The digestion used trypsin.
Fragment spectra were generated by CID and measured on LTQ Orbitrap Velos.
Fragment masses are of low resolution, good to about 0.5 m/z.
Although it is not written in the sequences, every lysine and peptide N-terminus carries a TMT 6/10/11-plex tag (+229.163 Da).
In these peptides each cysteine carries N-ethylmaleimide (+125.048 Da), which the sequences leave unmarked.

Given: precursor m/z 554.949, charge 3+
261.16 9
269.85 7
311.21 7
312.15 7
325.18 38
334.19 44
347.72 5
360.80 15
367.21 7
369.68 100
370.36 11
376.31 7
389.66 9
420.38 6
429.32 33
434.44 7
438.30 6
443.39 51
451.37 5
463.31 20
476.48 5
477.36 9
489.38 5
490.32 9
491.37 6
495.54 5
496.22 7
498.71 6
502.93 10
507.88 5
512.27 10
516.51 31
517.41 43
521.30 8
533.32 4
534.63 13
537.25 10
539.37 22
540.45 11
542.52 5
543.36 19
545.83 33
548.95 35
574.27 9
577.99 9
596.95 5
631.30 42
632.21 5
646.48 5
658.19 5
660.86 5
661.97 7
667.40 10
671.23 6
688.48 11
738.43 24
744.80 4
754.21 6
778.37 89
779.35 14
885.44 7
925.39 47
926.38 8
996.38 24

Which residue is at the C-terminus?
Arginine, i.e. R.

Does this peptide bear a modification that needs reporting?
No, none.

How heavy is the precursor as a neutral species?
The expression (m/z − 1.00728) × 3 evaluates to 1661.825 Da.

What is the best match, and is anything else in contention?
HATQAFFDCLR
Conf.: 99%

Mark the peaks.
334.19 = b_4^2+; 360.80 = b_5-18^2+; 367.21 = b_1; 369.68 = b_5^2+; 389.66 = y_5^2+; 438.30 = b_2; 443.39 = b_6^2+; 463.31 = y_6^2+; 498.71 = y_7^2+; 516.51 = b_7^2+ or y_3; 521.30 = b_3-18; 539.37 = b_3; 548.95 = precursor-18^3+; 574.27 = b_8^2+; 631.30 = y_4; 632.21 = y_4 isotope; 667.40 = b_4; 688.48 = b_9^2+; 738.43 = b_5; 744.80 = b_10^2+; 778.37 = y_5; 779.35 = y_5 isotope; 885.44 = b_6; 925.39 = y_6; 926.38 = y_6 isotope; 996.38 = y_7

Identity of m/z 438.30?
m/z 438.30 is b_2: the first 2 residues (HA), charge 1+.

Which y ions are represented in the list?
y4, y5, y6 and y7.